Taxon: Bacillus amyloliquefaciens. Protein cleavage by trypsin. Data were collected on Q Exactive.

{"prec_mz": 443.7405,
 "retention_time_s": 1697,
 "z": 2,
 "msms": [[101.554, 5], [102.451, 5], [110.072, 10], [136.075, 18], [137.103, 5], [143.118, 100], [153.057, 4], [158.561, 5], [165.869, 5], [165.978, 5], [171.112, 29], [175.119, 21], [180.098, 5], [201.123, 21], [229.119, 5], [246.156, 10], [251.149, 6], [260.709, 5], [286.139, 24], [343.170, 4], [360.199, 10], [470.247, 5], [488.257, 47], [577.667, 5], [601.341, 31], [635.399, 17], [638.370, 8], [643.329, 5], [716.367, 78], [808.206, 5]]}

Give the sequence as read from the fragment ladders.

For the precursor at m/z 443.7405 in charge state 2+, the neutral mass is 885.466 Da.

The y ions, taken from the C-terminus, build up from water plus a proton (19.018):
y1 175.119: +156.101 = R
y2 246.156: +71.037 = A
y3 360.199: +114.043 = N
y4 488.257: +128.058 = Q
y5 601.341: +113.084 = L/I
y6 716.367: +115.026 = D
Delta mass, final y ion to intact peptide (MH+): 170.11 = a mass that would fit A + V, or G + L/I

For the b series, read from the N-terminus and start from a proton (1.007):
b2 171.112: +170.105 = a mass that would fit A + V, or G + L/I
b3 286.139: +115.027 = D

The steps fix <gap 170.105>DLQNAR, where a mass stands for residues that they leave open. Each L may be isoleucine.

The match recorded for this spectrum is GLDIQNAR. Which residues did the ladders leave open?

170.105: GL, 170.106 by calculation
Its calculated mass is 885.467 Da, and the precursor gives 885.466.

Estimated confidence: near certain, 99%
Identified fragments: 175.12 (y1), 246.16 (y2), 360.20 (y3), 488.26 (y4), 601.34 (y5), 716.37 (y6), 171.11 (b2), 286.14 (b3), 343.17 (y3-NH3), 470.25 (y4-H2O), 143.12 (a2), 201.12 (int(LD-CO)), 229.12 (int(LD))